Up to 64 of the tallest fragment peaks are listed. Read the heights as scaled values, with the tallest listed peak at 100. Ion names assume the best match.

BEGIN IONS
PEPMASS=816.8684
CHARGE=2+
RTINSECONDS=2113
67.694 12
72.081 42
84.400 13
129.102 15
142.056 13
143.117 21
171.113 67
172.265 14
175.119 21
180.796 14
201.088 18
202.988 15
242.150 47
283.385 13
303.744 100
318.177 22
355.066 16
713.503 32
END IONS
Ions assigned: 318.177 (y3); 171.113 (b2); 242.150 (b3); 129.102 (y1-H2O); 143.117 (a2); 201.088 (int AE); 72.081 (Imm-V)
Best candidate: VAAEGM[Oxidation]TYVM[Oxidation]TEGNK
Confidence: possible
Runners-up: none in contention
Neutral mass: 1631.722 Da

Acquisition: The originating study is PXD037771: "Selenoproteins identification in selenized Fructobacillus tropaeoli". The sample is from Fructobacillus tropaeoli. The sample: strain: CRL 2034; material: cell-free extract; medium: MRSf; time: 24 h growth; extract: size-exclusion chromatography selenium peak fraction, trypsin digest. Proteolysis: trypsin. Spectra were acquired by HCD fragmentation; the instrument was Q Exactive HF.